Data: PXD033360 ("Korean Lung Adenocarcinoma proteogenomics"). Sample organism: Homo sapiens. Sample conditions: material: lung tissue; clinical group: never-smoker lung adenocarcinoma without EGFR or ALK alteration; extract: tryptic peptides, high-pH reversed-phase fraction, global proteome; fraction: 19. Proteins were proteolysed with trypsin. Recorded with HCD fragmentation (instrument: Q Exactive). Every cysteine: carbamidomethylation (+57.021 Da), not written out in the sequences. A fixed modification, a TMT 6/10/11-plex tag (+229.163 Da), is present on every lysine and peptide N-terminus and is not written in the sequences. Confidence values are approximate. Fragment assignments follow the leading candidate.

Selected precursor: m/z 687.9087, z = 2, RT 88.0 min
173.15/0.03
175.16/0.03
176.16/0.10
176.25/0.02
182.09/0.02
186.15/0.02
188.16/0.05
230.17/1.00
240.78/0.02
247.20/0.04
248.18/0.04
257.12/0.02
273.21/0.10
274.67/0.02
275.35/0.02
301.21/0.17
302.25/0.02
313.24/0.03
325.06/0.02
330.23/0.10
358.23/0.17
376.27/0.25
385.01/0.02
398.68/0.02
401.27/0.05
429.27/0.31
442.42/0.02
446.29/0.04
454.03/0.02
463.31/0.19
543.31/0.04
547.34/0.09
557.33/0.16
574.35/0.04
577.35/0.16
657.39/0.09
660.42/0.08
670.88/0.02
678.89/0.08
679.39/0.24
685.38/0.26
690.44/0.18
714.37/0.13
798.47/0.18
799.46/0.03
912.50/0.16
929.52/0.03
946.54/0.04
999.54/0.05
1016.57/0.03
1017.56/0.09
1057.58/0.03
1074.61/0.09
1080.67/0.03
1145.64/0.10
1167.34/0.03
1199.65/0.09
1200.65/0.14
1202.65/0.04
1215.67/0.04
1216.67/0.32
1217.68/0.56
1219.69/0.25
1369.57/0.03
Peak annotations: [(230.17, "cleaved tag"), (273.21, "a1"), (301.21, "b1"), (376.27, "y1"), (401.27, "a2"), (429.27, "b2"), (463.31, "y2"), (557.33, "b3"), (577.35, "y3"), (657.39, "a4"), (679.39, "precursor-NH3^2+"), (685.38, "b4"), (690.44, "y4"), (798.47, "b5"), (912.50, "b6"), (929.52, "y6-NH3"), (946.54, "y6"), (999.54, "b7"), (1057.58, "y7-NH3"), (1074.61, "y7")]
Candidates, best first:
1. AQQQLNSK - confident
Modifications: only the fixed ones | Mass error: -0.3 ppm | Explained intensity: 54% | Backbone bonds with an ion: 7 of 7 | Organism: Homo sapiens | Measured neutral mass: 1373.803 Da | Residues whose order the peaks leave open: none